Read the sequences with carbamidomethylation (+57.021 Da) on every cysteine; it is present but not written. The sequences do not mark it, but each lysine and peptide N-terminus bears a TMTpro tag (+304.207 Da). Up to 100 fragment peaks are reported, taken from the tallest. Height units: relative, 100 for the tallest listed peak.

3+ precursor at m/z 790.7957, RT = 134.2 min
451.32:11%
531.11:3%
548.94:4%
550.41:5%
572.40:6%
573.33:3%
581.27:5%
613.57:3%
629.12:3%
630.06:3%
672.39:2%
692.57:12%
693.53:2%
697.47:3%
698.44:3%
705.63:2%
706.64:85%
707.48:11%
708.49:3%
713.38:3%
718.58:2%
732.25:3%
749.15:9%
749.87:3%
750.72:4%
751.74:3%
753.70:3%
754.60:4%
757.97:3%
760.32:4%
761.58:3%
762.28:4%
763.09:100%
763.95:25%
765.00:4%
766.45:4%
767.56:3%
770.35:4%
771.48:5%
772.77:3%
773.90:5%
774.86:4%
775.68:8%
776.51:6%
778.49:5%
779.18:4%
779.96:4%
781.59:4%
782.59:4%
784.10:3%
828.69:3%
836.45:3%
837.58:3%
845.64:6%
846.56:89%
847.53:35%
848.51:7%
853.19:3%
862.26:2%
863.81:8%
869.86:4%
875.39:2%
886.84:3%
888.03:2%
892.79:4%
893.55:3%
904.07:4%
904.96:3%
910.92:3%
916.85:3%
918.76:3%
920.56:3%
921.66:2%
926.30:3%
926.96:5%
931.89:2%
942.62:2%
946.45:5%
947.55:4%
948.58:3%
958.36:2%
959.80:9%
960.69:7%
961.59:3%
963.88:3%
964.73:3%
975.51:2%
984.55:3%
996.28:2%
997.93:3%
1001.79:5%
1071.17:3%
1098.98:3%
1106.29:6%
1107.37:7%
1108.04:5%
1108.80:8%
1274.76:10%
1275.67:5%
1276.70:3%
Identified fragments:
451.32: y_1
550.41: y_2
846.56: y_5
959.80: y_6
946.45: b_5
1274.76: b_8
706.64: b_9^2+
763.09: b_10^2+
847.53: y_5 M+1
947.55: b_5 M+1
1275.67: b_8 M+1
Match: VINWENTLHIPAQVK
Conf.: 0.99
Mods: only the fixed ones
Formula: C97[13C]14H178N24[15N]4O28
Monoisotopic mass: 2369.3716 Da
Precursor mass error: -2.7 ppm
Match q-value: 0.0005
Order not fixed by the main ion series: V1-E5, N6-L8, P11-Q13

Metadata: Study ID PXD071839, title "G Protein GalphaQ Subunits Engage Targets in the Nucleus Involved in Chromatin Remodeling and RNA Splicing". Sampled organism(s): Homo sapiens. Experimental condition: strain: HEK293A; material: cells; extract: streptavidin pulldown of biotinylated proteins; multiplexed conditions: Galphaq(Q209L)-TurboID, Galphaq(wild type)-TurboID, TurboID-CaaX control. Proteins were subjected to digestion with trypsin. Spectra were acquired by CID fragmentation; the instrument was Orbitrap Fusion. Expect fragment mass errors of up to 0.5 m/z.